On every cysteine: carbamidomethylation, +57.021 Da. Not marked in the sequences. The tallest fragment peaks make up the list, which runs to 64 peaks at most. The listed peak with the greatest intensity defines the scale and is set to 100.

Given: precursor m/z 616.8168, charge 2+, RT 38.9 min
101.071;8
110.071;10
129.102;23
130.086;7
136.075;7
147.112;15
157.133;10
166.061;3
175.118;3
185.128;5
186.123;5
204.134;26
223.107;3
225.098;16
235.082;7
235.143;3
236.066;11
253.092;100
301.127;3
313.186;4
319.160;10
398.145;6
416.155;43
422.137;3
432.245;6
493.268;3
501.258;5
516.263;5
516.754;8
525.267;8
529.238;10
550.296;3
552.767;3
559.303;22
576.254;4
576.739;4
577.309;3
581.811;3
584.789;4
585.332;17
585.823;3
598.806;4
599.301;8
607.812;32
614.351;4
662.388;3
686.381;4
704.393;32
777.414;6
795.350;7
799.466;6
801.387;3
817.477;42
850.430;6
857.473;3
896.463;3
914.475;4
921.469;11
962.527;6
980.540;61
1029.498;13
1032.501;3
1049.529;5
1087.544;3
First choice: DHYLSGKLDGK
Certainty: 99%
Monoisotopic mass: 1231.6197 Da | Matched intensity: 74% | Bonds covered: 8 of 10 | Measured neutral mass: 1231.619 Da | Residues whose order the peaks leave open: S5-K7
Peaks accounted for: 110.07 (H immonium), 129.10 (y1-H2O), 130.09 (y1-NH3), 136.08 (Y immonium), 147.11 (y1), 186.12 (y2-H2O), 204.13 (y2), 225.10 (a2), 235.08 (b2-H2O), 253.09 (b2), 301.13 (int(HY)), 319.16 (y3), 398.15 (b3-H2O), 416.16 (b3), 432.25 (y4), 529.24 (b4), 550.30 (y10-H2O^2), 559.30 (y10^2), 607.81 (prec-H2O^2), 686.38 (y7-H2O), 704.39 (y7), 799.47 (y8-H2O), 801.39 (b7), 817.48 (y8), 896.46 (b8-H2O), 914.48 (b8), 962.53 (y9-H2O), 980.54 (y9), 1029.50 (b9)
Probably co-isolated: ALQAAM[+15.9949]DKIEK (2+), giving 185.13 (b2), 313.19 (b3), 850.43 (y7), 921.47 (y8), 1049.53 (y9), 1087.54 (b10)

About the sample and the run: Cleavage enzyme: trypsin. Instrument used: Orbitrap Exploris 480. Fragmentation used: HCD.